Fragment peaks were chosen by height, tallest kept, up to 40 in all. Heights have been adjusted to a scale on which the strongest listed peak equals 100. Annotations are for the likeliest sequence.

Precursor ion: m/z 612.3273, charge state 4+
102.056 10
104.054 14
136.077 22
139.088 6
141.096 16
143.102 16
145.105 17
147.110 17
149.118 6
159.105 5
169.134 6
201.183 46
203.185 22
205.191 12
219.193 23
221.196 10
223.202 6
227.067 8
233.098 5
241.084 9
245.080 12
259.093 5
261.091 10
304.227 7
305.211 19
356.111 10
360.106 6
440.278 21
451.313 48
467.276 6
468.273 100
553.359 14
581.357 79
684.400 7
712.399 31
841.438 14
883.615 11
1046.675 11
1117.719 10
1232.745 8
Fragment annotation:
  451.31 y1
  883.62 y2
  1046.68 y3
  1117.72 y4
  1232.75 y5
  468.27 b1
  581.36 b2
  712.40 b3
  841.44 b4
  440.28 a1
  553.36 a2
  684.40 a3
  259.09 EE internal
  261.09 ME internal
  104.05 immonium M
  136.08 immonium Y
  305.21 cleaved tag
Sequences that fit:
- [iTRAQ8plex]-YLMEEDEDAYK[iTRAQ8plex]K[iTRAQ8plex] | almost certain
Modified residues: an iTRAQ 8-plex tag on the N-terminus, an iTRAQ 8-plex tag on K11 and an iTRAQ 8-plex tag on K12; Chemical formula: C88[13C]21H172N23[15N]3O34S; Calculated mass: 2445.2866 Da; Mass error: -2.6 ppm; Share of listed intensity explained: 60%; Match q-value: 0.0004; From protein: Large ribosomal subunit protein uL18 (RPL5, P46777); Organism: Homo sapiens; Observed mass: 2445.280 Da; Order not shown by the fragments: E5-E7

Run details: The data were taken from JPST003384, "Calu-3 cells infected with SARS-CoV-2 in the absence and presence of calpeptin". The biological source of the sample is Homo sapiens. Recorded for this sample: strain: Calu-3; material: cells. Protease for the digest: trypsin. Measured on TripleTOF 5600.